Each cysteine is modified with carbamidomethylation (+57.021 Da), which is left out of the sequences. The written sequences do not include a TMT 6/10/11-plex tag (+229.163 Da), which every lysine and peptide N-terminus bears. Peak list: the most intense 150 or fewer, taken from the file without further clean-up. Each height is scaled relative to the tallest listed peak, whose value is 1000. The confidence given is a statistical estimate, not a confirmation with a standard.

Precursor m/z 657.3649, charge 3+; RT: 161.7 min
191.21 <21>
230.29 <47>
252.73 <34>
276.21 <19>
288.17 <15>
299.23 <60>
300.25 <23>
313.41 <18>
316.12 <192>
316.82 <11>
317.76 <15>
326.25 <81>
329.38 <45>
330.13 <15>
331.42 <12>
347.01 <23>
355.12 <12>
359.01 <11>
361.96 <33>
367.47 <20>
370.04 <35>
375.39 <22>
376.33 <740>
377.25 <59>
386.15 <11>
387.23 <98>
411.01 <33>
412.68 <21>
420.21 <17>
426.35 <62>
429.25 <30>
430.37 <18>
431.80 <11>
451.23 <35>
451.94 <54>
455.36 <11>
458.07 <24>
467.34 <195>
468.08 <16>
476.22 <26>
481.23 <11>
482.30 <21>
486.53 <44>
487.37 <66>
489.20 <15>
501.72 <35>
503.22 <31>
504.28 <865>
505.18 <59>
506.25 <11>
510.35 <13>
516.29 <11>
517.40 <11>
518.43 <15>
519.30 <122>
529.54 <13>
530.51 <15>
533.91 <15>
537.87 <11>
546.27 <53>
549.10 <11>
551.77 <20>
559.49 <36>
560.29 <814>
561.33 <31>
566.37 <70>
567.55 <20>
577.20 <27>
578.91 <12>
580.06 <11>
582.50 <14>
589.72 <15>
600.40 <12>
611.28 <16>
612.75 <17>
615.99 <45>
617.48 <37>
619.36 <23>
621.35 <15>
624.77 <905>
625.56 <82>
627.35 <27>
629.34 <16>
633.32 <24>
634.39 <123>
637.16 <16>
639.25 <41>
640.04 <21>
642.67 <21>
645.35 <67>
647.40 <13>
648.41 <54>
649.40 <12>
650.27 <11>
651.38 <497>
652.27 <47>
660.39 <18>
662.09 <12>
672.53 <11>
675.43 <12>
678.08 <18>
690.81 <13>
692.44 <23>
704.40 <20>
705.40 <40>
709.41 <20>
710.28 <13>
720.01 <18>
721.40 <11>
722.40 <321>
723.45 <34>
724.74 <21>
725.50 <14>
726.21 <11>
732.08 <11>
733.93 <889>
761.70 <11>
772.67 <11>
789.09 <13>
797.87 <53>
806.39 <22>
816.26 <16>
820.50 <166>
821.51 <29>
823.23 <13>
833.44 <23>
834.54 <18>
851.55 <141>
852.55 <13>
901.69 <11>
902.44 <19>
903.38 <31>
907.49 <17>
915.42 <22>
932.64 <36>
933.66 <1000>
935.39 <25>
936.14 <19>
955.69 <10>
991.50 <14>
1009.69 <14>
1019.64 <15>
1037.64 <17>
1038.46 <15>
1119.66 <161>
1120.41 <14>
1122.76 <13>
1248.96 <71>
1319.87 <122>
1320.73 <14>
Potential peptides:
- VTFDQLWEAFQK, probability 99%
Modified residues: only the fixed ones
Monoisotopic mass: 1969.0715 Da
Error: +0.7 ppm
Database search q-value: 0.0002
Protein: Uncharacterized protein (PAPYR_2015, A0ABQ8UTP7)
Position in protein: 320-331
Measured neutral mass: 1969.073 Da
Residues whose order the peaks leave open: T2-D4
Marked peaks: y(1) (376.33), y(2) (504.28), y(3) (651.38), y(3) 2+ (326.25), y(4) (722.40), y(5) (851.55), y(6) 2+ (519.30), b(1) (329.38), b(4) (692.44), b(5) (820.50), b(6) (933.66), b(6) 2+ (467.34), b(7) (1119.66), b(7) 2+ (560.29), b(8) 2+ (624.77), b(9) (1319.87), b(10) 2+ (733.93), y(2)-NH3 (487.37), y(3)-NH3 (634.39), b(3)-H2O (559.49), y(1) isotope (377.25), y(2) isotope (505.18), y(3) isotope (652.27), y(4) isotope (723.45), y(5) isotope (852.55), b(9) isotope (1320.73)

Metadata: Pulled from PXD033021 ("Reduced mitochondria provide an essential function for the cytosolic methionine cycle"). The sample derives from Paratrimastix pyriformis. Digest: trypsin. For these measurements the instrument was Orbitrap Fusion and fragmentation was done by CID. Fragment tolerance: 0.5 m/z.